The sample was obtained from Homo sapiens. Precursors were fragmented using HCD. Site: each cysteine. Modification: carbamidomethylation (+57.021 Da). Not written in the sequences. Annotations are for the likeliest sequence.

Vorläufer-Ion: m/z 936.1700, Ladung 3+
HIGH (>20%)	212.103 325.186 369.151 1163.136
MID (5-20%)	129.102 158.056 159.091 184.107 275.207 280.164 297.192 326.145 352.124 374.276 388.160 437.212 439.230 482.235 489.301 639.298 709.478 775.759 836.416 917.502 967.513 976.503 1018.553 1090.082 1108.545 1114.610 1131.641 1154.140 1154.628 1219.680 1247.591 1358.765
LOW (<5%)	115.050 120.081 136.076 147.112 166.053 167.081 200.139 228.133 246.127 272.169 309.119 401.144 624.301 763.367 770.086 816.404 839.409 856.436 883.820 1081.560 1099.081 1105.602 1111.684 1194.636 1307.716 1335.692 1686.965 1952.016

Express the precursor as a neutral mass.
2805.488 Da, from (m/z − 1.00728) × 3.

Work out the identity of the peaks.
y1-18: 129.102
y1: 147.112
b1: 158.056
internal-PN-28: 184.107
internal-NL-28: 200.139
internal-PN: 212.103
internal-NL: 228.133
y2: 275.207
internal-PNL: 325.186
b3-17: 352.124
b3: 369.151
y3: 374.276
b4: 482.235
y4: 489.301
internal-PPETVD: 639.298
y24(3+): 883.820
y8: 917.502
y9: 1018.553
y20-18(2+): 1105.602
y20(2+): 1114.610
y10: 1131.641
y21-18(2+): 1154.140
y21-17(2+): 1154.628
y21(2+): 1163.136
y22(2+): 1219.680
y12: 1358.765
y15: 1686.965

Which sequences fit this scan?
1. (carb)-NPNLPPETVDSLKNILTSNNIDVKK, 99%